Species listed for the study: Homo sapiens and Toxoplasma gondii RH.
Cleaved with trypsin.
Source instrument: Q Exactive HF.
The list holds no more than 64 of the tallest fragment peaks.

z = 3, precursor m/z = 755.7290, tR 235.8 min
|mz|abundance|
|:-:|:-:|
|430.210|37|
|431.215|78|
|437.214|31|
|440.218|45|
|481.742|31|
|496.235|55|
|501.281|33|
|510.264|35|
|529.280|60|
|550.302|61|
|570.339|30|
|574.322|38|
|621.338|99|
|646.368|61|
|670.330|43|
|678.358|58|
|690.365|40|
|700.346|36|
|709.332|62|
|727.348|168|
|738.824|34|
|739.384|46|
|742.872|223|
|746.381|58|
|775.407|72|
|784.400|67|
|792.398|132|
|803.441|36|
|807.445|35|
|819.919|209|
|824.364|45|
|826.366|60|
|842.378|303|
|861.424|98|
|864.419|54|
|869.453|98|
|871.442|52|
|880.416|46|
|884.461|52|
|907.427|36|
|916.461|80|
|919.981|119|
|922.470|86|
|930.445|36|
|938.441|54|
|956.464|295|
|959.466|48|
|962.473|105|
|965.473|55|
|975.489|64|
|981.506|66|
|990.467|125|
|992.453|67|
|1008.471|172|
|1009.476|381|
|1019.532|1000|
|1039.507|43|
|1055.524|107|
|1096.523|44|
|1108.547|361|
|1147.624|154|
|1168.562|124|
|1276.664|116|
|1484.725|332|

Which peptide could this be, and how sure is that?
* AVQQTVAGSFEKPFEAWITR [99%]

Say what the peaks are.
646.368 y5
775.407 y6 +E
922.470 y7 +F
1019.532 y8 +P
510.264 y8(2+)
1147.624 y9 +K
574.322 y9(2+)
1276.664 y10 +E
784.400 y13(2+) +GSF
819.919 y14(2+) +A
869.453 y15(2+) +V
919.981 y16(2+) +T
975.489 y17-17(2+)
1039.507 y18-17(2+)
930.445 b17-17(2+)

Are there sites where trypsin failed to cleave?
No site was missed.

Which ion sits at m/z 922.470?
The peak at m/z 922.470 is the ion y7, which here means the last 7 residues (FEAWITR), charge 1+.